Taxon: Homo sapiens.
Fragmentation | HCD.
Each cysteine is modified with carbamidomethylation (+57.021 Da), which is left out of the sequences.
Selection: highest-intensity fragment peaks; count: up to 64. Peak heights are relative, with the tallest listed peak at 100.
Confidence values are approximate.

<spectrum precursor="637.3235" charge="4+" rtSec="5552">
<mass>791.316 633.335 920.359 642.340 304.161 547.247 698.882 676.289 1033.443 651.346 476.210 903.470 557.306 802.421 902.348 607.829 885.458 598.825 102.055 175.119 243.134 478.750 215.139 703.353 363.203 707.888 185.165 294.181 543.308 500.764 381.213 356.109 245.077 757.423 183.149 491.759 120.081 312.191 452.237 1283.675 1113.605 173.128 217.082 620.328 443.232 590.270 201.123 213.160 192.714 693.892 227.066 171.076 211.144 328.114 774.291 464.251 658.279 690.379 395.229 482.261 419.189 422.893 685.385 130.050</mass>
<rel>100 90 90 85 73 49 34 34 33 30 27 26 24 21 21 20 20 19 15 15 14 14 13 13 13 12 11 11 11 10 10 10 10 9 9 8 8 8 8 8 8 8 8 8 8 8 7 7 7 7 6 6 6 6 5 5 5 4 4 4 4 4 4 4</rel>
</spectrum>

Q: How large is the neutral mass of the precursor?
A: Take the m/z, subtract 1.00728, multiply what remains by 4, and you get 2545.265 Da.

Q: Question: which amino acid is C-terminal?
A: R, that is, arginine.

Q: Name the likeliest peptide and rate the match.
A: SLDHHIVTPLTSLVIEN(deam)EAGDER 99%

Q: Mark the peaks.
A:
imm. E 102.055
a2 173.128
y1 175.119
PL-28 internal 183.149
IV-28 internal 185.165
b2 201.123
PL internal 211.144
IV internal 213.160
LT internal 215.139
EN(deam)-28 internal 217.082
EN(deam)-18 internal 227.066
IE internal 243.134
EN(deam) internal 245.077
TPL-18 internal 294.181
y2 304.161
TPL internal 312.191
y3 419.189
b8-18^2 443.232
b8^2 452.237
y4 476.210
b9-18^2 491.759
b9^2 500.764
y5 547.247
b10^2 557.306
b5 590.270
b11-18^2 598.825
b11^2 607.829
b12-18^2 642.340
b12^2 651.346
y6-18 658.279
y6 676.289
b13-18^2 698.882
b6 703.353
b13^2 707.888
b14^2 757.423
y7-17 774.291
y7 791.316
b7 802.421
b8-18 885.458
y8-18 902.348
b8 903.470
y8 920.359
y9 1033.443
b10 1113.605
b12-18 1283.675